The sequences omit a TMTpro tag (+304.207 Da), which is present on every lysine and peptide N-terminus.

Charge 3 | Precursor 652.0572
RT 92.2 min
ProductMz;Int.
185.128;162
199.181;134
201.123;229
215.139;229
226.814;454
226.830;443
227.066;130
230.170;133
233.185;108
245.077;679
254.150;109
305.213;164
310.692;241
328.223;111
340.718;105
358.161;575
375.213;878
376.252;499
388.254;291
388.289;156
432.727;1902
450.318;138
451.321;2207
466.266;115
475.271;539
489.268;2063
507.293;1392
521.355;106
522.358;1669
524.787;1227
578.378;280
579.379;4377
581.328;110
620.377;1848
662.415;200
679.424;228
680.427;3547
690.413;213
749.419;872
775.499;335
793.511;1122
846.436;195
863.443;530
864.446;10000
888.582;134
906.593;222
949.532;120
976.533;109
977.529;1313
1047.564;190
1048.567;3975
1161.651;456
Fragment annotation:
mz,ion
451.32,y1+ +K
522.36,y2+ +A
579.38,y3+ +G
680.43,y4+ +T
340.72,y4++
793.51,y5+ +L
906.59,y6+ +I
376.25,b1+ +A
507.29,b2+ +M
620.38,b3+ +L
749.42,b4+ +E
864.45,b5+ +D
977.53,b6+ +I
1048.57,b7+ +A
1161.65,b8+ +I
662.42,y4-H2O+
775.50,y5-H2O+
388.25,y5-H2O++
888.58,y6-H2O+
846.44,b5-H2O+
949.53,a6+
185.13,internal IA
215.14,internal LT
227.07,internal ED-H2O
245.08,internal ED
328.22,internal ILT
358.16,internal LED
305.21,intact tag
Top hit: AMLEDIAILTGAK (0.99)
Modifications: only the fixed ones; Molecular formula: C75[13C]14H154N16[15N]4O25S; Calculated mass: 1953.1466 Da; Mass error: +1.6 ppm; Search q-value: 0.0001; Species: Bdellovibrio bacteriovorus

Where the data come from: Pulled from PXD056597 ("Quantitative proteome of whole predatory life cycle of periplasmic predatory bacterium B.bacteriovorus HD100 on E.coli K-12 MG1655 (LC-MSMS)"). The biological material was derived from Bdellovibrio bacteriovorus HD100. Sample conditions: strain: HD100 and K-12 MG1655; material: cell pellet; genotype: wild type; medium: Ca/HEPES buffer. The peptides result from digestion with trypsin. Data were collected on Orbitrap Fusion Lumos.